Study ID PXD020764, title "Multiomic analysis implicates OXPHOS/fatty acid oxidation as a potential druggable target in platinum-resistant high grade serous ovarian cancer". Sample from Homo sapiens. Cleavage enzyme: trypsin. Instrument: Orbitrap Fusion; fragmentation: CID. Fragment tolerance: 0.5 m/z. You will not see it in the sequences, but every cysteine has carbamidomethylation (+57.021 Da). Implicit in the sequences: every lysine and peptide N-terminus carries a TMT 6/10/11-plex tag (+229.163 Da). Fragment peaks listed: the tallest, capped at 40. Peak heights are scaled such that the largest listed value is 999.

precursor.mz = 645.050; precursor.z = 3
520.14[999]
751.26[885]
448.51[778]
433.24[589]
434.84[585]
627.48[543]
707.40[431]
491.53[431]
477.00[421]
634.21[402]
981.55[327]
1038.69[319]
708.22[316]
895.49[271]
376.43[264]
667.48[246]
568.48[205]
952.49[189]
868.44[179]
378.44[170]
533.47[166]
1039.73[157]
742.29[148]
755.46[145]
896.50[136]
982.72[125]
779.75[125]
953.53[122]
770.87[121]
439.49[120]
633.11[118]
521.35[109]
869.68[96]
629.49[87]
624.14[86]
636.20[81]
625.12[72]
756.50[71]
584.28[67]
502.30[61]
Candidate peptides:
#1 GQIQVILGPMFSGK 99%
Modified residues: only the fixed ones
Molecular formula: C83[13C]8H151N19[15N]2O22S
Matched intensity: 76%
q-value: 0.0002
From protein: Thymidine kinase, cytosolic (TK1, P04183)
Residues: 19-32
Species: Homo sapiens
Stretches of unproven order: G1-V5
Peak annotations: [(376.43, "y1"), (433.24, "y2"), (667.48, "y4"), (895.49, "y6"), (448.51, "y6^2"), (952.49, "y7"), (477.00, "y7^2"), (533.47, "y8^2"), (755.46, "b5"), (378.44, "b5^2"), (868.44, "b6"), (981.55, "b7"), (491.53, "b7^2"), (1038.69, "b8"), (568.48, "b9^2"), (634.21, "b10^2"), (707.40, "b11^2"), (751.26, "b12^2"), (779.75, "b13^2"), (502.30, "y3-18"), (520.14, "y3 or b8^2"), (756.50, "b5 M+1"), (896.50, "y6 M+1"), (953.53, "y7 M+1"), (982.72, "b7 M+1"), (1039.73, "b8 M+1")]